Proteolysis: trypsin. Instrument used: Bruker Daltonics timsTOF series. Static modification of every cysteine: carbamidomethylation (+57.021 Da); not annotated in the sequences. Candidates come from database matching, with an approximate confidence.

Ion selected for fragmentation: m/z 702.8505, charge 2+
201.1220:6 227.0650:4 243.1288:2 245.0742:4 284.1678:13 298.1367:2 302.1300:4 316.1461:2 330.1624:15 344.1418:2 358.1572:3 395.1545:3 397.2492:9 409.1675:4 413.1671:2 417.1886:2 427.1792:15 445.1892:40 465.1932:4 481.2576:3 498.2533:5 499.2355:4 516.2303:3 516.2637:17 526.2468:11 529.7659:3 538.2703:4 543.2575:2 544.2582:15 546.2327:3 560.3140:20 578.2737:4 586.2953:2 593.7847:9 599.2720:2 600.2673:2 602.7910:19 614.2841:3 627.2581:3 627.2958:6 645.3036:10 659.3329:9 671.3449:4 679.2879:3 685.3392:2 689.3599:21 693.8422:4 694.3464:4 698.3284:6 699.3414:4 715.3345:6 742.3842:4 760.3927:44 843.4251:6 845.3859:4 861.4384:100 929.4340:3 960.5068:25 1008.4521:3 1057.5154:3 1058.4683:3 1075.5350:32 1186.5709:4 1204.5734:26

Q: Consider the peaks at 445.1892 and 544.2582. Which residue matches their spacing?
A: The peaks are 99.0690 apart, matching valine (V) with residue mass 99.0684.

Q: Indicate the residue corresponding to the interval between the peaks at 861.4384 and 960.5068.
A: The two peaks differ by 99.0684; this matches valine (V), residue mass 99.0684.

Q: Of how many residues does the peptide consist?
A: 12 amino acid residues.

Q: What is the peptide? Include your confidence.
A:
- SLEDVTAEYIHK | very high, 99%

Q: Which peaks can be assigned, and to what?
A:
* 284.1678 = y2+
* 397.2492 = y3+
* 560.3140 = y4+
* 689.3599 = y5+
* 760.3927 = y6+
* 861.4384 = y7+
* 960.5068 = y8+
* 1075.5350 = y9+
* 538.2703 = y9++
* 1204.5734 = y10+
* 602.7910 = y10++
* 659.3329 = y11++
* 201.1220 = b2+
* 330.1624 = b3+
* 445.1892 = b4+
* 544.2582 = b5+
* 645.3036 = b6+
* 845.3859 = b8+
* 1008.4521 = b9+
* 671.3449 = y5-H2O+
* 742.3842 = y6-H2O+
* 843.4251 = y7-H2O+
* 1057.5154 = y9-H2O+
* 1186.5709 = y10-H2O+
* 593.7847 = y10-H2O++
* 427.1792 = b4-H2O+
* 526.2468 = b5-H2O+
* 627.2958 = b6-H2O+
* 698.3284 = b7-H2O+
* 516.2637 = a5+
* 693.8422 = precursor-H2O++
* 227.0650 = int. ED-H2O
* 245.0742 = int. ED
* 298.1367 = int. DVT-H2O
* 302.1300 = int. TAE
* 316.1461 = int. DVT
* 344.1418 = int. EDV
* 358.1572 = int. LED
* 465.1932 = int. TAEY
* 694.3464 = precursor-H2O++ M+1